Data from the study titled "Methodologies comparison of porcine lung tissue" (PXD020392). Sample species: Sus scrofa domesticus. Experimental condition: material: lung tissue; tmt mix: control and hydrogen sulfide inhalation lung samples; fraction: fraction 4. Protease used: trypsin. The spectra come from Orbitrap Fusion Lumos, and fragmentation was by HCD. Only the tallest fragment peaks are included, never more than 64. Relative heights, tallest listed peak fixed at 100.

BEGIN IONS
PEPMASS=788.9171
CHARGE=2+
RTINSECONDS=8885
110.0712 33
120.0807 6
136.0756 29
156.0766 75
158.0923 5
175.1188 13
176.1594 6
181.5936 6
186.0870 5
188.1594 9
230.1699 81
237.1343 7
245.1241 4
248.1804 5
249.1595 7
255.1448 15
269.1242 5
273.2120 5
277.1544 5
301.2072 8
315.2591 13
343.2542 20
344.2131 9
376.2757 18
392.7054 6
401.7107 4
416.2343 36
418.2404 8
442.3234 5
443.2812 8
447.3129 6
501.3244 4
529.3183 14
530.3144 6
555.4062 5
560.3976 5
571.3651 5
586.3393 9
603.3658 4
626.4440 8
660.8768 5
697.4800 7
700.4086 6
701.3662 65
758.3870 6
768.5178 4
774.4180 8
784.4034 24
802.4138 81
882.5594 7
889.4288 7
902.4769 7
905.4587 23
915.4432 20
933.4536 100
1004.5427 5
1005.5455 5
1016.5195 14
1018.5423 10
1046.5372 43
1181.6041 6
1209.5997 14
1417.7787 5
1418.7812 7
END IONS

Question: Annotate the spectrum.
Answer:
156.0766,y_1 +H
255.1448,y_2 +V
301.2072,b_1 +(tmt)-A
416.2343,b_2 +D
529.3183,b_3 +I
586.3393,b_4 +G
701.3662,b_5 +D
802.4138,b_6 +T
933.4536,b_7 +M
1046.5372,b_8 +I
1209.5997,b_9 +Y
237.1343,y_2-H2O
784.4034,b_6-H2O
915.4432,b_7-H2O
273.2120,a_1
501.3244,a_3
774.4180,a_6
905.4587,a_7
1018.5423,a_8
1181.6041,a_9
249.1595,internal IY-CO
277.1544,internal IY
110.0712,Imm-H
136.0756,Imm-Y
230.1699,whole tag

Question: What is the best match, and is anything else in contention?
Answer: (tmt)-ADIGDTMIYLVH [0.99]